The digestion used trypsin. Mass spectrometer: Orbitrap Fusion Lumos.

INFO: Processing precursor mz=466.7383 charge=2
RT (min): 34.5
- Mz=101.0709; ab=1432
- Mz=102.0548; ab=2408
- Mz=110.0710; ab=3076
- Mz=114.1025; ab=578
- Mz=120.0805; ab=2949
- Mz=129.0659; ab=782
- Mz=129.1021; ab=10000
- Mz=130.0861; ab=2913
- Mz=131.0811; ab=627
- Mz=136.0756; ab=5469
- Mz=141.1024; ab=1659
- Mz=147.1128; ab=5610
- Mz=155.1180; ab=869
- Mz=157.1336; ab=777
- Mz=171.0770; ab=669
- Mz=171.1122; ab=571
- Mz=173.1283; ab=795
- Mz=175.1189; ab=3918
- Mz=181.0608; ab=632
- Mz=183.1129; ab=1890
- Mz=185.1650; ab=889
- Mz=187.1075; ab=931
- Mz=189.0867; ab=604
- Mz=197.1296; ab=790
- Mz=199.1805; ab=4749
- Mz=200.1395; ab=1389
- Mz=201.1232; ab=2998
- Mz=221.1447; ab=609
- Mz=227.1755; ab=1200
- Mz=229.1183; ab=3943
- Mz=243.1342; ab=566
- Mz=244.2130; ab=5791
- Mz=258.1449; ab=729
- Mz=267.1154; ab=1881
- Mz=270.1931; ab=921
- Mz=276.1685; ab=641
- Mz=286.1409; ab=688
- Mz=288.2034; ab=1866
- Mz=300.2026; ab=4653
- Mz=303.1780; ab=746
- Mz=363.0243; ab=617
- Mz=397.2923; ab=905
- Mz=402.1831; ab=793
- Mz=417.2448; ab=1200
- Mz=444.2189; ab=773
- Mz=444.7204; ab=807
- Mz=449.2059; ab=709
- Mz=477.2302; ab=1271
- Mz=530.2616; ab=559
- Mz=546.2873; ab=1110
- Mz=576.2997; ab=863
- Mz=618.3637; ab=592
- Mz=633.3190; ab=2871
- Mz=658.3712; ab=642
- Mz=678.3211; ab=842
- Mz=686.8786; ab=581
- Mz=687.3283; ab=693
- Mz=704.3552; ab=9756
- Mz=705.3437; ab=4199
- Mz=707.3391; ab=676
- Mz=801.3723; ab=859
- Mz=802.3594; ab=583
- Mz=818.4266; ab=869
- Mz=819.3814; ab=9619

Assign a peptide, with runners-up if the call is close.
- IDASEEIR - 99%

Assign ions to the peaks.
102.0548 -> immonium E, 175.1189 -> y1, 201.1232 -> a2, 229.1183 -> b2, 270.1931 -> y2-H2O, 288.2034 -> y2, 417.2448 -> y3, 546.2873 -> y4, 633.3190 -> y5, 687.3283 -> y6-NH3, 704.3552 -> y6, 801.3723 -> y7-H2O, 802.3594 -> y7-NH3, 819.3814 -> y7
Looks chimeric with: LLEVSNEK [z=2] - 147.1128 -> y1, 227.1755 -> b2, 477.2302 -> y4, 576.2997 -> y5, 705.3437 -> y6, 818.4266 -> y7